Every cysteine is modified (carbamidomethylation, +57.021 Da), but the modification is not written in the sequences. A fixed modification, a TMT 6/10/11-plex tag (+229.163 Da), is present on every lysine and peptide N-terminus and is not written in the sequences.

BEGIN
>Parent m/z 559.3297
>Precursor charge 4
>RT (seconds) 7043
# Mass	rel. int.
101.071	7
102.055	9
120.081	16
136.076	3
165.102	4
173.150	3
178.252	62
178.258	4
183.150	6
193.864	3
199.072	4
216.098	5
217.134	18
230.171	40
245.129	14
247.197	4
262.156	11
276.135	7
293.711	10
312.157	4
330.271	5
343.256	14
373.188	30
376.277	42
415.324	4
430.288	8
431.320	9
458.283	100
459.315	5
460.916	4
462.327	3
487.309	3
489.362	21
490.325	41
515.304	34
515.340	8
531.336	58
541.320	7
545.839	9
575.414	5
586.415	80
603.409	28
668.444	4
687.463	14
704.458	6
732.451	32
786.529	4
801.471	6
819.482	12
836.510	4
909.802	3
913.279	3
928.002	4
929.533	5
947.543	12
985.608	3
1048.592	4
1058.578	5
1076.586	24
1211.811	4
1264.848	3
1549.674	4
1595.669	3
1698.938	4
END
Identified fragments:
* 376.277 = y1
* 489.362 = y2
* 586.415 = y3
* 293.711 = y3++
* 687.463 = y4
* 786.529 = y5
* 531.336 = y7++
* 343.256 = b1
* 490.325 = b2
* 603.409 = b3
* 732.451 = b4
* 819.482 = b5
* 947.543 = b6
* 1076.586 = b7
* 801.471 = b5-H2O
* 929.533 = b6-H2O
* 1058.578 = b7-H2O
* 462.327 = a2
* 575.414 = a3
* 704.458 = a4
* 1048.592 = a7
* 216.098 = internal SQ
* 217.134 = internal PF-CO
* 245.129 = internal PF
* 276.135 = internal FQ
* 373.188 = internal PFQ
* 101.071 = imm Q
* 102.055 = imm E
* 120.081 = imm F
* 230.171 = whole tag
Possible peptides:
#1 LFLESQEPFQVTPLK | 60%
#2 IFLESQEPFQVTPLK | 40%
The sequence fits with Ile and with Leu.

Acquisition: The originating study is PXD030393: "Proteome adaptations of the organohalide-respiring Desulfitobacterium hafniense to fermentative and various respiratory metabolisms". Organism(s): Desulfitobacterium hafniense DCB-2. Conditions of this sample: strain: DCB-2; material: cells; extract: OFF-Gel peptide fraction; fraction: 02. Cleaved with trypsin. These are HCD spectra acquired on Orbitrap Fusion Lumos.